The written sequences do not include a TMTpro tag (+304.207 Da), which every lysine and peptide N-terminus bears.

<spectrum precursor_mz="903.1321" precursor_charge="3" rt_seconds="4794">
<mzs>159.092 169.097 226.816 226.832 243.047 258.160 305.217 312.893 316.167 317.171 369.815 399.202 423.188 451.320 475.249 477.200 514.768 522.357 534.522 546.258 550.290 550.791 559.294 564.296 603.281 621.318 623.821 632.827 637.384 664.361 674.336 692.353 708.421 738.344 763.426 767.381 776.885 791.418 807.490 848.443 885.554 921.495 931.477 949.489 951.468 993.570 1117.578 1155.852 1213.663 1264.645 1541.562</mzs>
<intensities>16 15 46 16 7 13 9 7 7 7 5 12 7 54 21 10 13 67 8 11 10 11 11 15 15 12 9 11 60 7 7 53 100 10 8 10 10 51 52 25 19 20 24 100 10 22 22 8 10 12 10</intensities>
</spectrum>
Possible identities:
- GSDGAVGTPAFTEGYWVADAK, confident, 99%
Modified residues: only the fixed ones
Molecular formula: C110[13C]14H185N25[15N]4O38
Monoisotopic mass: 2706.3786 Da
Error: -1.5 ppm
Explained intensity: 72%
Bonds covered: 15 of 20
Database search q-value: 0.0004
Observed mass: 2706.374 Da
Marked peaks: y1 +K = 451.320, y2 +A = 522.357, y3 +D = 637.384, y4 +A = 708.421, y5 +V = 807.490, y6 +W = 993.570, y8 +GY = 1213.663, b3 +GSD = 564.296, b4 +G = 621.318, b5 +A = 692.353, b6 +V = 791.418, b7 +G = 848.443, b8 +T = 949.489, b10 +PA = 1117.578, b11 +F = 1264.645, b5-H2O = 674.336, b8-H2O = 931.477, a5 = 664.361, a6 = 763.426, a8 = 921.495, internal PA = 169.097, internal PAF = 316.167, internal PAFTE = 546.258, internal PAFTEG = 603.281, Imm-W = 159.092

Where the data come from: The digestion used trypsin. MS/MS acquired on Orbitrap Fusion Lumos.